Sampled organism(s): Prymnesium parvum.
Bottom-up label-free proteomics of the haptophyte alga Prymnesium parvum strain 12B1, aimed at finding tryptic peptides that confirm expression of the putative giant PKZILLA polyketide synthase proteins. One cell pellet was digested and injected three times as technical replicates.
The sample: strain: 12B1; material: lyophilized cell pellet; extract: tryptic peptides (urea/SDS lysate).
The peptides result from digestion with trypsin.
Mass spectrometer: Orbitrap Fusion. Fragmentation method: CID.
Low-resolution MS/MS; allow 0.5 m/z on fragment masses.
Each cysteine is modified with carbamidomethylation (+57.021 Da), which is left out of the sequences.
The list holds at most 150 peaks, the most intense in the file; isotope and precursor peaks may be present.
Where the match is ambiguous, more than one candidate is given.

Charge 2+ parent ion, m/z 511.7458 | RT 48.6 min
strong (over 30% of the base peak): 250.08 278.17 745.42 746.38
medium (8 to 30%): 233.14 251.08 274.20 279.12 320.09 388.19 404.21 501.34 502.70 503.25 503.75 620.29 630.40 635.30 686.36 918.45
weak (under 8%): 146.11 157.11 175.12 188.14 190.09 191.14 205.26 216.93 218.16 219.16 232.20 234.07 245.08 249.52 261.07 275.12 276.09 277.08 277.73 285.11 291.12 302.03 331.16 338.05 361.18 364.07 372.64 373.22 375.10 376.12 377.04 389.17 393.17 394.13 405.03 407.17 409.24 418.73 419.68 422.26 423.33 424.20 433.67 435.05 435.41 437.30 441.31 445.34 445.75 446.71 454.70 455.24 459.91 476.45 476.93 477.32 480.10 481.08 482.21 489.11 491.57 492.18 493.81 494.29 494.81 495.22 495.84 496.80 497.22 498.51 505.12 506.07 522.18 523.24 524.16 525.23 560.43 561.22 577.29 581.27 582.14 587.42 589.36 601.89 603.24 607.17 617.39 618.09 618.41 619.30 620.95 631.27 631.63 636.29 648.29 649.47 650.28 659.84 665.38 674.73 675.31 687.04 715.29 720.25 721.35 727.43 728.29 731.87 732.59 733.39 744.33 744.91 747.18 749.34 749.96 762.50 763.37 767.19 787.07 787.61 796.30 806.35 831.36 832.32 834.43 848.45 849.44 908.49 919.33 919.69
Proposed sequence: NYDELNVR
How sure: 99%
Formula: C43H67N13O16; Mass error: -5.7 ppm; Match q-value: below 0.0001; Taxon: Prymnesium parvum; Precursor neutral mass: 1021.477 Da
Peak labels: y(1) = 175.12 | a(2) = 250.08 | b(2)-NH3 = 261.07 | y(2) = 274.20 | b(2) = 278.17 | b(3)-NH3 = 376.12 | b(3)-NH3 13C = 377.04 | y(3) = 388.19 | y(3) 13C = 389.17 | b(3) = 393.17 | b(3) 13C = 394.13 | y(7)++ = 454.70 | a(4) = 494.29 | y(4) = 501.34 | p-H2O++ = 502.70 | b(4)-NH3 = 505.12 | b(4) = 522.18 | b(4) 13C = 523.24 | y(5) = 630.40 | y(5) 13C = 631.27 | b(5) = 635.30 | b(5) 13C = 636.29 | y(6)-H2O = 727.43 | y(6) = 745.42 | y(6) 13C = 746.38 | b(6) = 749.34 | b(7)-NH3 = 831.36 | b(7)-NH3 13C = 832.32 | b(7) = 848.45 | b(7) 13C = 849.44